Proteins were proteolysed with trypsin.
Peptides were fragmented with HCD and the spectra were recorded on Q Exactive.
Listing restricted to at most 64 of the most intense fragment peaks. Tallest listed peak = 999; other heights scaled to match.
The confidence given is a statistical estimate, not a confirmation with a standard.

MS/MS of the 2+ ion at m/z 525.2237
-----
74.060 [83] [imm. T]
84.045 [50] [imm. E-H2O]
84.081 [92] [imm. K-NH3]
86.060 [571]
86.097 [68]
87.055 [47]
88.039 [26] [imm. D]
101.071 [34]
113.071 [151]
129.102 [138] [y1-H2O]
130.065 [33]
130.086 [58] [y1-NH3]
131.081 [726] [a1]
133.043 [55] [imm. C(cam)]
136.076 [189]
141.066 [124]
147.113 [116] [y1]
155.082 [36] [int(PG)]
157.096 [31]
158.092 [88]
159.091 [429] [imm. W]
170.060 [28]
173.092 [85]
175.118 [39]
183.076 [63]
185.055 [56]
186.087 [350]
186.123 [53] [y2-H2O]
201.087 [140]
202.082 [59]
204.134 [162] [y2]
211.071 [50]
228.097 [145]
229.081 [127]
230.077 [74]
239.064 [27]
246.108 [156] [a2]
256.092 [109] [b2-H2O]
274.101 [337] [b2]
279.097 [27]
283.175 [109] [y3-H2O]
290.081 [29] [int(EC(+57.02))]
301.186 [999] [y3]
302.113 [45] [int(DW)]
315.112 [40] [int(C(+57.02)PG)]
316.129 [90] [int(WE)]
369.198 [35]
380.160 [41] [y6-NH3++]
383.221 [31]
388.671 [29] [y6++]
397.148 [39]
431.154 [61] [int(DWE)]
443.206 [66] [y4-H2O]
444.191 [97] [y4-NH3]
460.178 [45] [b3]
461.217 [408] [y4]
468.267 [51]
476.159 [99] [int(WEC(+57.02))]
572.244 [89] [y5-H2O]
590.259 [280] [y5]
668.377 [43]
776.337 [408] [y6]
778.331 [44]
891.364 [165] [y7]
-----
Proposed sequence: (+57.02)-TDWEC(+57.02)PGK
Probability: 0.90
Modifications: carbamidomethylation on the N-terminus and carbamidomethylation on C5
Formula: C44H64N12O16S
Precursor mass error: +4.2 ppm
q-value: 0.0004
Order taken from the database: none